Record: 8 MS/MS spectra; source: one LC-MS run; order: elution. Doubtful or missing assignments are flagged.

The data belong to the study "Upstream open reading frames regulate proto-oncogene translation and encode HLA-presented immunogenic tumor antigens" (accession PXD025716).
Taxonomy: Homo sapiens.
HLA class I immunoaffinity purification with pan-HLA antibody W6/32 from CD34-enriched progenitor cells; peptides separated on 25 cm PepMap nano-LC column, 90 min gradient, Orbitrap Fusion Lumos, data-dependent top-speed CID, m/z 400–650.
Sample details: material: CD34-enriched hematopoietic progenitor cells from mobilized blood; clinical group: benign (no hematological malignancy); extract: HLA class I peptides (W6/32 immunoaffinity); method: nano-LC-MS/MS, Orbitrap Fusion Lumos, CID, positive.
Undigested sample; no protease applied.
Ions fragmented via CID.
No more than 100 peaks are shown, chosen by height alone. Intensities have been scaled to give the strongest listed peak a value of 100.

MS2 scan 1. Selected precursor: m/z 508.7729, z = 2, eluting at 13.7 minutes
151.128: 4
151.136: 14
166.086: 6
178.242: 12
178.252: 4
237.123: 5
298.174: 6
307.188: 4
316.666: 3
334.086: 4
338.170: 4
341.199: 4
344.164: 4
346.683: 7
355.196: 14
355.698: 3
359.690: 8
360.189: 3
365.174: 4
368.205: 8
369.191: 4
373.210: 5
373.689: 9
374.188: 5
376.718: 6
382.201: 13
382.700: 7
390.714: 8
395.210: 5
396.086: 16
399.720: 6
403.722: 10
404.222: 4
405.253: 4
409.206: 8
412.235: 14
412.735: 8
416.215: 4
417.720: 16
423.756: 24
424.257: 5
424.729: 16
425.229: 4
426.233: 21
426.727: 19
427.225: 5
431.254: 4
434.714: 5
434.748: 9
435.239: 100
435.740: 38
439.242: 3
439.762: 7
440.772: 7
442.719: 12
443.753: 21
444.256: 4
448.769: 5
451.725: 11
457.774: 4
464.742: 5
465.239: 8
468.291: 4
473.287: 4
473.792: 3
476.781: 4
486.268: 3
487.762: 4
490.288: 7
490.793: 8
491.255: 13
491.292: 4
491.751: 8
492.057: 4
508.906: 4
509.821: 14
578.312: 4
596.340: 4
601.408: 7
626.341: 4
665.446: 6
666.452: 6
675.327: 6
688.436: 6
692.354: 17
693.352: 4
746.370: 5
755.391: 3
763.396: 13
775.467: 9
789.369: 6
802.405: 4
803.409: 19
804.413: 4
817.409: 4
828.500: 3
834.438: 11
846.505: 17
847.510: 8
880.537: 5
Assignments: 166.09 y1, 237.12 y2, 298.17 b5^2, 307.19 b3-H2O, 338.17 y6-NH3^2, 346.68 y6^2, 355.20 b6^2, 355.70 b6^2 isotope, 368.21 internal PRN, 382.20 b7-NH3^2, 382.70 b7-NH3^2 isotope, 390.71 b7^2, 416.22 y7-NH3^2, 417.72 b8-NH3^2, 424.73 y7^2, 425.23 y7^2 isotope, 426.23 b8^2, 439.24 b4, 464.74 y8-NH3^2, 578.31 y5, 675.33 y6-NH3, 692.35 y6, 693.35 y6 isotope, 763.40 b7-NH3, 834.44 b8-NH3
Likeliest peptide: APRNRNAAF
Confidence: 99%
Bonds covered: 7 of 8
Protein match: YTH domain-containing family protein 1 (YTHDF1, Q9BYJ9)
Species: Homo sapiens
Probably co-isolated: AVASSVVKQK, 2+, precursor 508.81. Ions: 601.41 y5, 688.44 y6, 775.47 y7, 846.51 y8

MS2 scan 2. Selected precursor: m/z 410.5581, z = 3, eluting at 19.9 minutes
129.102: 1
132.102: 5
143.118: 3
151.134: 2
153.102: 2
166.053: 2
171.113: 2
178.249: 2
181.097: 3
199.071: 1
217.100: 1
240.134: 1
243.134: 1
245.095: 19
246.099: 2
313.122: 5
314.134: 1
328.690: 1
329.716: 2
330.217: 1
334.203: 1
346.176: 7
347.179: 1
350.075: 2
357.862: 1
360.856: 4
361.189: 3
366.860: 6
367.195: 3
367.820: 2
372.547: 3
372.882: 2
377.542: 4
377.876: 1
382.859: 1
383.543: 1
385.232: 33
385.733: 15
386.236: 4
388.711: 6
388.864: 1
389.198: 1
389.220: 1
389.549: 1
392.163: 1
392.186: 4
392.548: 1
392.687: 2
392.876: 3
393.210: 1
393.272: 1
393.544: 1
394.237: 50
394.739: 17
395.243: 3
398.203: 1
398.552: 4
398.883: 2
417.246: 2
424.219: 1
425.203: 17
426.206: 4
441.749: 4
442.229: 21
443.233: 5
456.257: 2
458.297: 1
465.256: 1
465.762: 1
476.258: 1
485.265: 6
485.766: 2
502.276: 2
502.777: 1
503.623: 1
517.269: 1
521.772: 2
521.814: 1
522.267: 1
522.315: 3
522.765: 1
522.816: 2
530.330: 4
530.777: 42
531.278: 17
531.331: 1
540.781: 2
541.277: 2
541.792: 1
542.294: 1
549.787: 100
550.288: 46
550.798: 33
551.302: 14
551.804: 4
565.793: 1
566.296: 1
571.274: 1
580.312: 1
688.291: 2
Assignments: -
Likeliest peptide: unidentified

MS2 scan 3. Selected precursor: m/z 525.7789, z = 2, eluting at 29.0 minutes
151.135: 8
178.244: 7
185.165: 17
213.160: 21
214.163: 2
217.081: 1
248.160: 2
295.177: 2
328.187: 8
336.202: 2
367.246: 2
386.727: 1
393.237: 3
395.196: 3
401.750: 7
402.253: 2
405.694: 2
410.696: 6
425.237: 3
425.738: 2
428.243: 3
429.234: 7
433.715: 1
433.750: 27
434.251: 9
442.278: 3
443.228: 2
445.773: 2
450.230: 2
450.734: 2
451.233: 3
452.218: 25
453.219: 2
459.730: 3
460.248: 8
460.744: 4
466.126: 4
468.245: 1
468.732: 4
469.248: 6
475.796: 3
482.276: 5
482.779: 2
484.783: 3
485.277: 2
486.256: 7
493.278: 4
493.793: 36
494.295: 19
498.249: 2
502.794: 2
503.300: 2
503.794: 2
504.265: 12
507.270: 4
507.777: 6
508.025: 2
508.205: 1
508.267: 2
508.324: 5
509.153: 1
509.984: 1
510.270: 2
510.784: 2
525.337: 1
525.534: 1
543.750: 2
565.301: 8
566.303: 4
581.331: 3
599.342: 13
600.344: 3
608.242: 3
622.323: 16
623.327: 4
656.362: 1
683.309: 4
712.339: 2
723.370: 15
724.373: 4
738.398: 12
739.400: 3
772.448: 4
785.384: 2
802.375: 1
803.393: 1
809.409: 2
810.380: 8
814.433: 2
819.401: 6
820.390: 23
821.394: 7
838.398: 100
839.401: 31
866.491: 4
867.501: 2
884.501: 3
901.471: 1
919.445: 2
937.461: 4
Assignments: 185.17 a2, 213.16 b2, 214.16 b2 isotope, 217.08 internal DT, 248.16 y2, 328.19 b3, 395.20 y3, 410.70 y8-H2O^2, 429.23 b4, 452.22 y4, 453.22 y4 isotope, 468.25 b5-H2O, 486.26 b5, 565.30 y5, 566.30 y5 isotope, 581.33 b6-H2O, 599.34 b6, 600.34 b6 isotope, 622.32 y6, 623.33 y6 isotope, 656.36 b7, 723.37 y7, 724.37 y7 isotope, 739.40 b8-CH4SO, 785.38 b8-H2O, 803.39 b8, 820.39 y8-H2O, 821.39 y8-H2O isotope, 838.40 y8, 839.40 y8 isotope, 937.46 y9
Likeliest peptide: IVDTGIGM[Oxidation]TK
Confidence: 50%
Lower-ranked matches: LVDTGIGM[Oxidation]TK, probability 50%

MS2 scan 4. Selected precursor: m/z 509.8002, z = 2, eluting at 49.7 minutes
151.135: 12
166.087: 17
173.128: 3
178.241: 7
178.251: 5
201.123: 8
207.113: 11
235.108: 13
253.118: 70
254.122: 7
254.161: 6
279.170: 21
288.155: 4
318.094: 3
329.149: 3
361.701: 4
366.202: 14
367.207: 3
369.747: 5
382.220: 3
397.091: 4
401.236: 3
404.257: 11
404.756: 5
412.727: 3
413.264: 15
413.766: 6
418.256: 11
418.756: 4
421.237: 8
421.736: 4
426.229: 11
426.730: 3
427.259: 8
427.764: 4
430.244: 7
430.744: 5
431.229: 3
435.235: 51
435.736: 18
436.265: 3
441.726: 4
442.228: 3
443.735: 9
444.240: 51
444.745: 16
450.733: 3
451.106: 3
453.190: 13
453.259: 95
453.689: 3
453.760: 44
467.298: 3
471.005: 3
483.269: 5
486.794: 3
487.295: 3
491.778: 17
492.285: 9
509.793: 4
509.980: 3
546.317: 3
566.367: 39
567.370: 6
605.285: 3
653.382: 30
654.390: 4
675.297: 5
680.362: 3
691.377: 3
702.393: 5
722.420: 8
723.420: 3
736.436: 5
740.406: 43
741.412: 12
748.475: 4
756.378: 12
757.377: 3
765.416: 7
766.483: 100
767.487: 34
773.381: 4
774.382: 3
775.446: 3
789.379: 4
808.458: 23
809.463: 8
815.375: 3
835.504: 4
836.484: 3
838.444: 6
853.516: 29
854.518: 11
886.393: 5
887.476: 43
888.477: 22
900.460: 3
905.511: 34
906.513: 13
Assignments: 166.09 y1, 173.13 internal SI-CO, 201.12 internal SI, 235.11 y2-H2O, 253.12 y2, 254.12 y2 isotope, 288.16 internal SIS, 366.20 y3, 367.21 y3 isotope, 418.26 b8-H2O^2, 418.76 b8-H2O^2 isotope, 427.26 b8^2, 427.76 b8^2 isotope, 453.26 y8^2, 453.76 y8^2 isotope, 467.30 b4, 566.37 b5, 567.37 b5 isotope, 680.36 y6, 748.48 b7-H2O, 766.48 b7, 767.49 b7 isotope, 808.46 y7, 809.46 y7 isotope, 835.50 b8-H2O, 836.48 b8-NH3, 853.52 b8, 854.52 b8 isotope, 905.51 y8, 906.51 y8 isotope
Likeliest peptide: IPKQVSISF
Confidence: 99%
Bonds covered: 8 of 8
Protein match: 60S ribosomal export protein NMD3 (NMD3, Q96D46)
Species: Homo sapiens
Probably co-isolated: RPQTGLSFL, 2+, precursor 509.79. Ions: 254.16 b2, 279.17 y2, 382.22 b3, 483.27 b4, 740.41 b7, 765.42 y7, 887.48 b8

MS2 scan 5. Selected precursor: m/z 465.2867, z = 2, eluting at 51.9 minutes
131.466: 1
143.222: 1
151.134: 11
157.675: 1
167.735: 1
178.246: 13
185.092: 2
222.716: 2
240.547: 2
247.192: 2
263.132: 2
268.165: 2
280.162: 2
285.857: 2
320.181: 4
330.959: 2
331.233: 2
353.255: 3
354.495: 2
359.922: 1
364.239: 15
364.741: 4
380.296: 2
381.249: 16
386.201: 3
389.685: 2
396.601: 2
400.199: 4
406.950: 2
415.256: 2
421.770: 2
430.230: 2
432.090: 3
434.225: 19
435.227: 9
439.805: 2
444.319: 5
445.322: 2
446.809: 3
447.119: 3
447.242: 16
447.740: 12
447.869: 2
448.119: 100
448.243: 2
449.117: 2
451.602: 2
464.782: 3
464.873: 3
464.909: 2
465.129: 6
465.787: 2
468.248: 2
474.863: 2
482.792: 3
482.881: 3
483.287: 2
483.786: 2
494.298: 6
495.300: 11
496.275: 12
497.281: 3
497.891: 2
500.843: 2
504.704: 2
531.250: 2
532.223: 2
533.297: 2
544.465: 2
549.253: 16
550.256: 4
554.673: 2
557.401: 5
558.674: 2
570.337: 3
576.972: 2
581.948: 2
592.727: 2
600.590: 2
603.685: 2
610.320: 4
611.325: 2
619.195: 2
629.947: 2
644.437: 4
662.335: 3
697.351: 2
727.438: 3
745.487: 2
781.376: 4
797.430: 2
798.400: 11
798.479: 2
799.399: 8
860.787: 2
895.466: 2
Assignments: 185.09 b2, 331.23 y3, 364.24 y7-H2O^2, 364.74 y7-H2O^2 isotope, 421.77 y8^2, 444.32 y4, 445.32 y4 isotope, 468.25 b5-H2O, 557.40 y5, 644.44 y6, 727.44 b7, 745.49 y7, 798.48 b8
Likeliest peptide: SPTSILKAL
Confidence: 90%
Bonds covered: 8 of 8
Protein match: Sacsin (SACS, Q9NZJ4)
Species: Homo sapiens
Probably co-isolated: GPILDNSTL, 2+, precursor 465.25. Ions: 268.17 b3, 320.18 y3, 381.25 b4, 434.23 y4, 496.28 b5, 549.25 y5, 610.32 b6, 662.34 y6, 697.35 b7, 798.40 b8

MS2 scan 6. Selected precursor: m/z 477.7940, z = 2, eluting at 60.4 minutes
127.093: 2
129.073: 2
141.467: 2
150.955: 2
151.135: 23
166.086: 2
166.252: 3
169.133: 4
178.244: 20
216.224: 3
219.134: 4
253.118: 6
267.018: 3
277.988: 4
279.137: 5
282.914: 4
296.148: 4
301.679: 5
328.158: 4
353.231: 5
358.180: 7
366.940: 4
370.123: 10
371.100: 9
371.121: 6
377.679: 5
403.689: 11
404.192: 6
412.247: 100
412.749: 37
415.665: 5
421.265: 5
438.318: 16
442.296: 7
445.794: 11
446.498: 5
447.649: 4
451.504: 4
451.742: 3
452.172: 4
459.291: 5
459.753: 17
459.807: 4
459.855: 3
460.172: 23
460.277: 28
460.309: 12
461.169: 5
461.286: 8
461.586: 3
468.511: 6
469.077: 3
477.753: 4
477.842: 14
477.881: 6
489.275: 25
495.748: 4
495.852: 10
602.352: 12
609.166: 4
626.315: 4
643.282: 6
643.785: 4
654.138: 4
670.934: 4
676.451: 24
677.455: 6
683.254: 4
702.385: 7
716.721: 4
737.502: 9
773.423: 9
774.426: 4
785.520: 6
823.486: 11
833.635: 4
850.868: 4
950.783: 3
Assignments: 279.14 y2, 353.23 b3, 358.18 internal PLM[Oxidation], 412.25 b7^2, 412.75 b7^2 isotope, 445.79 precursor-CH4SO^2, 489.28 y4, 676.45 b6, 677.46 b6 isotope, 823.49 b7
Likeliest peptide: RPVLPLM[Oxidation]L
Confidence: 60%

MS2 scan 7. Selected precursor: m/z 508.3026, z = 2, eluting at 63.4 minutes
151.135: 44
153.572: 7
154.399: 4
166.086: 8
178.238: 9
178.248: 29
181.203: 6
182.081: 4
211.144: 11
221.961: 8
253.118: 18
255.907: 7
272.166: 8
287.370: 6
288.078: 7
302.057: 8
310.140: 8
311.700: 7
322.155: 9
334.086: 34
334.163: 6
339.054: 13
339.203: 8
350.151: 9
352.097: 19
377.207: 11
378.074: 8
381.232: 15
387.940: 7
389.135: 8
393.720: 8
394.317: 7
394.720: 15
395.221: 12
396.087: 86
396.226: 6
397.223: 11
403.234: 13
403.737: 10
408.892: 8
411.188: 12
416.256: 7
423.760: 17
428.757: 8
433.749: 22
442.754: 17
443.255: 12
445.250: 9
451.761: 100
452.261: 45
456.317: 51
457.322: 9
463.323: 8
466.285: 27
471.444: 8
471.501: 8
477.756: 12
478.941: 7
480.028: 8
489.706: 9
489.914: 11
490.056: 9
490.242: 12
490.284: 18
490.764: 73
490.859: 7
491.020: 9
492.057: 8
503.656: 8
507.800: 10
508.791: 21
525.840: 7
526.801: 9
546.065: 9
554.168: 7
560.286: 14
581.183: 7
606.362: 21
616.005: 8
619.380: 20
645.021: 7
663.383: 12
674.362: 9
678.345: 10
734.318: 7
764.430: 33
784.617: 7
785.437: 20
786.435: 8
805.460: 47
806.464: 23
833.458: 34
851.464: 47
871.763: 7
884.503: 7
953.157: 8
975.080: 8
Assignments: 211.14 b2, 394.72 y6-NH3^2, 395.22 y6-NH3^2 isotope, 397.22 b3, 403.23 y6^2, 403.74 y6^2 isotope, 433.75 b7-H2O^2, 442.75 b7^2, 443.26 b7^2 isotope, 451.76 y7^2, 452.26 y7^2 isotope, 456.32 y4, 457.32 y4 isotope, 560.29 b4, 619.38 y5, 785.44 b6, 786.44 b6 isotope, 805.46 y6, 806.46 y6 isotope, 884.50 b7
Likeliest peptide: LPWYPKVL
Confidence: 99%
Bonds covered: 6 of 7
Protein match: THO complex subunit 2 (THOC2, Q8NI27)
Species: Homo sapiens
Probably co-isolated: LPQGPLGTSF, 2+, precursor 508.77. Ions: 166.09 y1, 253.12 y2, 339.20 b3, 396.23 b4, 411.19 y4, 606.36 b6, 663.38 b7, 678.35 y7, 764.43 b8, 851.46 b9

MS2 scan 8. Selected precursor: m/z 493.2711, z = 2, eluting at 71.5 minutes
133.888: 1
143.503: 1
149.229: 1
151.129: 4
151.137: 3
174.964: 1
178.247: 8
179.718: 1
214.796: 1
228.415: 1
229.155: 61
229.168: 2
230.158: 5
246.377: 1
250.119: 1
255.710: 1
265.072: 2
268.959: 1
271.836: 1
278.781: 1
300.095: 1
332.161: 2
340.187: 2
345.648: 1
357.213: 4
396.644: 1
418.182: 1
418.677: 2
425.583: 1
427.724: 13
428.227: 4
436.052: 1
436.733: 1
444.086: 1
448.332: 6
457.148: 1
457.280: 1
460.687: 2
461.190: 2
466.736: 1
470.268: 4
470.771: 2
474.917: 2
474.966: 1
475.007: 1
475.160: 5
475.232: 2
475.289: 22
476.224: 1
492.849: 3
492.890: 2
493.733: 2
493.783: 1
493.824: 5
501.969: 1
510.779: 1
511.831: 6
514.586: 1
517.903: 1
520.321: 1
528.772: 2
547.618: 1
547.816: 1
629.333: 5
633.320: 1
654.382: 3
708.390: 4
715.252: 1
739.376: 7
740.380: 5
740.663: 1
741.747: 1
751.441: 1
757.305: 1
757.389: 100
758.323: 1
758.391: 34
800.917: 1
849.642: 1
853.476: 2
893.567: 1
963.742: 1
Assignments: 229.16 y2, 230.16 y2 isotope, 332.16 b3, 340.19 y3-NH3, 357.21 y3, 629.33 b6, 654.38 y6, 739.38 b7-H2O, 740.38 b7-H2O isotope, 757.39 b7, 758.39 b7 isotope
Likeliest peptide: SPFPSLQPL
Confidence: 90%
Bonds covered: 3 of 8
Protein match: Synaptojanin-1 (SYNJ1, O43426)
Species: Homo sapiens